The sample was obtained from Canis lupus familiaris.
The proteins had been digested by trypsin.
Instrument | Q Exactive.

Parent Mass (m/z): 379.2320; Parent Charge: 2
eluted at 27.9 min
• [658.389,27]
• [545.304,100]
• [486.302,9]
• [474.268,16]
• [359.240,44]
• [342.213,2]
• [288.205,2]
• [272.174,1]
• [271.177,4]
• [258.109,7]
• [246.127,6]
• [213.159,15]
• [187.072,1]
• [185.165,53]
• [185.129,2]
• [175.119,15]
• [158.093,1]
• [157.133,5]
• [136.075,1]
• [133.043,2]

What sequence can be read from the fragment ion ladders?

A precursor at m/z 379.2320 with charge 2+ means a neutral mass of 756.449 Da.

y ladder, starting at 19.018 for water plus a proton, read from the C-terminus:
y1 175.119: +156.101 = R
y2 288.205: +113.086 = L/I
y3 359.240: +71.035 = A
y4 474.268: +115.028 = D
y5 545.304: +71.036 = A
y6 658.389: +113.085 = L/I
From the final y ion to the whole peptide (MH+): 99.07 = V

The matching peptide is VLADALR; 756.449 Da is its calculated mass. Note that the steps do not separate L from I.

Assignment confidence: 99%
Matched peaks: 175.119 = y1, 288.205 = y2, 359.240 = y3, 474.268 = y4, 545.304 = y5, 658.389 = y6, 213.159 = b2, 158.093 = y1-NH3, 271.177 = y2-NH3, 342.213 = y3-NH3, 185.165 = a2, 157.133 = internal-LA-CO, 185.129 = internal-LA, 187.072 = internal-AD, 258.109 = internal-ADA